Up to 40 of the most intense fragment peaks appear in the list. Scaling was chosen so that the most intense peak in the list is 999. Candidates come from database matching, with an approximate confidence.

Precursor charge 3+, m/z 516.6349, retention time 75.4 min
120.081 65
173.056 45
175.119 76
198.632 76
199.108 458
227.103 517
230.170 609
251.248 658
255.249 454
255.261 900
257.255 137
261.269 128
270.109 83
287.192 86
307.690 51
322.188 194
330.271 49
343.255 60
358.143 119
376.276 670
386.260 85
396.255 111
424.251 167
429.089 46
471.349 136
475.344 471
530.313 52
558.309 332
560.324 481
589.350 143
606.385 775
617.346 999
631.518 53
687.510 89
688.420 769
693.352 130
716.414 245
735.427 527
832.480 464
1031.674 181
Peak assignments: 617.346 (b4+); 606.385 (y3+); 688.420 (a5+); 376.276 (y1+); 230.170 (cleaved tag); 735.427 (y4+); 227.103 (int(PE)); 560.324 (b3+); 475.344 (y2+); 832.480 (y5+); 199.108 (int(PE-CO)); 716.414 (b5+); 589.350 (a4+); 358.143 (int(PEM)); 530.313 (int(K[+229.1629]DG)); 173.056 (int(DG))
Peptide: SK[+229.1629]DGVPEMVK[+229.1629]
How sure: 0.99
Runners-up: -
Molecular formula: C62[13C]8H120N14[15N]2O20S
Precursor error: +2.2 ppm
Share of listed intensity explained: 63%
Backbone bonds with an ion: 7 of 9
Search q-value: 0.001
Stretches of unproven order: S1-D3

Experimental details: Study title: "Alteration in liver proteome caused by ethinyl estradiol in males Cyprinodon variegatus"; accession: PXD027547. The sample originates from Cyprinodon variegatus. Sample conditions: run type: fraction series; material: liver; sex: male; TMT mix: 5 ethinyl estradiol 100 ng/L pools and 5 solvent control (DMSO) pools; time: 7 days exposure. Protease: trypsin. The peptides were measured on LTQ Orbitrap Elite.